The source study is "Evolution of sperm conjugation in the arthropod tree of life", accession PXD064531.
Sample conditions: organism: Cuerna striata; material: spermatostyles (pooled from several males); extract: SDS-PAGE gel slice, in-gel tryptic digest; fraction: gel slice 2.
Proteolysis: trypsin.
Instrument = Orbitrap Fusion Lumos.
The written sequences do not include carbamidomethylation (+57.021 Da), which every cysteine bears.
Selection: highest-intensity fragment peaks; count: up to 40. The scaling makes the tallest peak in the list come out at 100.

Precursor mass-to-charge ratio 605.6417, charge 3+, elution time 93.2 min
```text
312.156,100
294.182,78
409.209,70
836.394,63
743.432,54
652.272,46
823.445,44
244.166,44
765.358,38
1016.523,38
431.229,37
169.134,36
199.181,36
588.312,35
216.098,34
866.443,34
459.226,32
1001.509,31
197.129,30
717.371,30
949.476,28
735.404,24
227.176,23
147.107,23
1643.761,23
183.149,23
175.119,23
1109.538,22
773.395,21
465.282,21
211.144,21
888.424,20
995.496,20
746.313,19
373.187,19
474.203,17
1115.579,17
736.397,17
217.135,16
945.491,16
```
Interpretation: GHEQEALALMQSYLPK, 90%
Modified residues: none; Chemical formula: C80H127N21O25S; Theoretical neutral mass: 1813.9033 Da; Precursor mass error: +0.0 ppm; Backbone bonds with an ion: 6 of 15; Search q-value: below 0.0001; Neutral mass: 1813.903 Da; Order not shown by the fragments: G1-A6, Q11-L14, P15-K16
Peaks accounted for: 244.17: y2 +PK; 735.40: y6; 866.44: y7 +M; 652.27: b6; 765.36: b7 +L; 836.39: b8 +A; 949.48: b9 +L